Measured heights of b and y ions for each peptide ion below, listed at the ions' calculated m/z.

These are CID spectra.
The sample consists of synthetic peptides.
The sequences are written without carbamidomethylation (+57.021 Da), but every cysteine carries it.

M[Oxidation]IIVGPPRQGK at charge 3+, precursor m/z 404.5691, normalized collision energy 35
261.1267 12 b2
341.7034 7 y6++
370.2141 39 y7++
374.2108 12 b3
419.7483 37 y8++
473.2792 2 b4
476.2903 100 y9++
532.8324 15 y10++
533.2973 7 b10++

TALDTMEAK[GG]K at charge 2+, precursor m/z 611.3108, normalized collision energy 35
173.0921 2 b2
286.1761 10 b3
389.2507 14 y2
401.2031 15 b4
411.2129 5 y6++
460.2878 30 y3
468.7264 4 y7++
502.2508 12 b5
525.2684 100 y8++
560.7870 11 y9++
589.3304 41 y4
633.2913 6 b6
720.3709 39 y5
762.3339 8 b7
821.4186 49 y6
833.3710 5 b8
936.4455 62 y7
1049.5295 29 y8
1075.5088 21 b9

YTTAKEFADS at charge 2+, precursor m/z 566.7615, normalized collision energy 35
221.0768 9 y2
265.1183 18 b2
283.1526 1 b5++
292.1139 3 y3
347.6740 1 b6++
348.6636 7 y6++
366.1660 2 b3
384.1821 1 y7++
421.2082 3 b7++
434.7060 7 y8++
437.2031 5 b4
439.1823 4 y4
456.7267 10 b8++
485.2298 3 y9++
514.2402 100 b9++
694.3406 5 b6
696.3199 10 y6
767.3570 11 y7
841.4091 10 b7
868.4047 54 y8
912.4462 28 b8
969.4524 3 y9
1027.4731 7 b9

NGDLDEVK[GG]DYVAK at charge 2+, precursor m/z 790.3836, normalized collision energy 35
287.0986 16 b3
317.2183 8 y3
400.1827 6 b4
468.7611 18 y7++
480.2816 17 y4
493.2329 2 b8++
515.2096 11 b5
533.2824 1 y8++
550.7463 2 b9++
590.7958 8 y9++
595.3086 28 y5
632.2780 17 b10++
644.2522 37 b6
647.3379 20 y10++
681.8123 11 b11++
704.8514 25 y11++
717.3308 15 b12++
733.3621 100 y12++
743.3206 32 b7
837.4465 48 y6
936.5149 35 y7
985.4585 10 b8
1065.5575 37 y8
1100.4855 10 b9
1180.5845 30 y9
1263.5488 11 b10
1293.6685 20 y10
1362.6172 13 b11
1433.6543 11 b12

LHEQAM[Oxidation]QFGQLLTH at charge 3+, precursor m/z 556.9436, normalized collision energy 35
185.6079 6 y3++
242.1499 4 y4++
251.1503 7 b2
254.6293 2 b4++
257.1244 12 y2
306.1792 3 y5++
334.6899 4 y6++
363.6656 15 b6++
370.2085 28 y3
380.1928 4 b3
408.2242 18 y7++
427.6949 25 b7++
472.2534 23 y8++
483.2926 38 y4
501.2291 91 b8++
508.2514 25 b4
529.7398 64 b9++
545.7711 60 y9++
579.2885 19 b5
581.2897 11 y10++
593.7691 17 b10++
611.3511 13 y5
645.3190 10 y11++
650.3112 36 b11++
668.3726 100 y6
706.8532 14 b12++
709.8403 10 y12++
726.3239 15 b6
757.3770 9 b13++
778.3698 60 y13++
815.4410 28 y7
854.3825 24 b7
943.4996 11 y8
1001.4509 7 b8
1058.4724 2 b9

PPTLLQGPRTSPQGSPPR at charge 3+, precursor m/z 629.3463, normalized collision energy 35
296.1605 2 b3
369.2245 5 y3
409.2445 2 b4
456.2565 1 y4
480.7849 1 b9++
513.2780 4 y5
522.3286 3 b5
574.8248 2 b11++
590.3151 10 y11++
618.8258 28 y12++
623.3511 12 b12++
641.3365 1 y6
650.3872 2 b6
682.8551 33 y13++
738.3893 6 y7
739.3972 33 y14++
759.4072 5 b15++
795.9391 26 y15++
825.4213 2 y8
846.4630 47 y16++
894.9894 100 y17++
926.4690 1 y9

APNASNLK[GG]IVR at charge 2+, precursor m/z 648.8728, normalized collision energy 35
274.1874 13 y2
283.1401 14 b3
354.1772 12 b4
371.7503 1 y5++
387.2714 30 y3
441.2092 5 b5
472.2878 5 y7++
507.8064 6 y8++
555.2521 11 b6
561.8170 1 b10++
564.8278 31 y9++
613.3542 100 y10++
629.4093 39 y4
668.3362 6 b7
742.4934 22 y5
856.5363 32 y6
910.4741 16 b8
943.5684 66 y7
1014.6055 25 y8
1023.5582 12 b9
1122.6266 19 b10
1128.6484 23 y9

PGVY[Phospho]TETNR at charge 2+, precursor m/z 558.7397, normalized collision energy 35
175.1190 6 y1
254.1499 16 b3
289.1619 11 y2
390.2096 50 y3
432.1684 1 y6++
481.7026 37 y7++
497.1796 44 b4
510.2133 59 y8++
519.2521 62 y4
598.2272 3 b5
620.2998 59 y5
727.2698 25 b6
828.3175 3 b7
863.3295 100 y6
942.3605 8 b8
962.3979 36 y7
1019.4194 68 y8

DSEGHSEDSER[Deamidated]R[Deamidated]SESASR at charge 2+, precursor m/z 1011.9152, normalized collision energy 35
333.1881 2 y3
420.2201 17 y4
526.1892 24 b5
549.2627 12 y5
613.2213 9 b6
636.2947 100 y6
694.2715 2 b12++
742.2639 20 b7
793.3799 38 y7
817.8537 9 y14++
846.3644 14 y15++
857.2908 76 b8
881.3433 4 b16++
910.8857 20 y16++
924.8594 41 b17++
944.3228 7 b9
950.4650 20 y8
954.4017 63 y17++
1073.3654 28 b10
1079.5076 3 y9
1166.5397 38 y10
1230.4506 5 b11
1281.5665 13 y11
1387.5356 3 b12
1410.6091 10 y12
1497.6412 15 y13
1603.6102 12 b14
1690.6423 2 b15
1848.7114 3 b17

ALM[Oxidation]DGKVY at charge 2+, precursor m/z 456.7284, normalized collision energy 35
182.0812 34 y1
185.1284 20 b2
281.1496 12 y2
332.1638 20 b3
364.6678 100 y6++
366.1915 5 b7++
409.2445 2 y3
421.2098 23 y7++
447.1908 34 b4
466.2660 11 y4
504.2122 3 b5
581.2930 59 y5
632.3073 15 b6
728.3284 80 y6
731.3756 61 b7

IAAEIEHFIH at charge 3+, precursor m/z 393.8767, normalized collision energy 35
156.0768 2 y1
185.1284 11 b2
385.2082 3 b4
398.2110 1 y6++
462.7323 3 y7++
498.2922 100 b5
533.7695 80 y9++